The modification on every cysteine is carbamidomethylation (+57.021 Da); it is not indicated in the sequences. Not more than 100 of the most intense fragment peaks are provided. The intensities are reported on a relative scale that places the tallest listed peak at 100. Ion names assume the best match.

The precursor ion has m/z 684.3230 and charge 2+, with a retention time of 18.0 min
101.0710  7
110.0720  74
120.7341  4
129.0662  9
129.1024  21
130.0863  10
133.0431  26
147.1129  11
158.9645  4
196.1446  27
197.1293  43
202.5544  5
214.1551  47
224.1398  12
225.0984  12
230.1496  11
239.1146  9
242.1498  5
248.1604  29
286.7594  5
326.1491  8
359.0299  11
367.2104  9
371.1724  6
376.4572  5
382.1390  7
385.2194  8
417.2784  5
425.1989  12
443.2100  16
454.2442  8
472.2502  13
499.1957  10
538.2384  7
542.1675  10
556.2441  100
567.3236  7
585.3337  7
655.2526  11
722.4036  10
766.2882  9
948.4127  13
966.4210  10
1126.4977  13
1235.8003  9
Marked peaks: 101.07 a1, 110.07 Imm-H, 129.10 y1-18, 130.09 y1-17, 133.04 Imm-C(cam), 147.11 y1, 214.16 a2, 224.14 b2-18, 225.10 int SH, 230.15 y2-18, 239.11 int HT, 242.15 b2, 248.16 y2, 367.21 y3-18, 385.22 y3, 454.24 y4-18, 472.25 y4, 499.20 b4-18, 542.17 int CDEH, 567.32 y5-18, 585.33 y5, 766.29 b6-17, 1126.50 y9
Best match: QLCDEHLSHTK
Certainty: near certain, 99%
Modified residues: only the fixed ones | Formula: C56H90N18O20S | Precursor mass error: +1.1 ppm | Bonds covered: 6 of 10 | Protein: Transcription elongation factor GreA (greA, A0A0B7GV08) | Protein positions: 52-62 | Neutral mass: 1366.631 Da

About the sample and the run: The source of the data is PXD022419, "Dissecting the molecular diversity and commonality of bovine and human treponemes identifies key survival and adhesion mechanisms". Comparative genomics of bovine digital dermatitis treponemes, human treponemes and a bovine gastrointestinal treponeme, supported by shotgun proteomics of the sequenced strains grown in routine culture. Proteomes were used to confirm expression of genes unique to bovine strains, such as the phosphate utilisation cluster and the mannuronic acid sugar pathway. Conditions of this sample: material: cell pellet. Peptides were produced with trypsin as the protease. Instrument used: Q Exactive.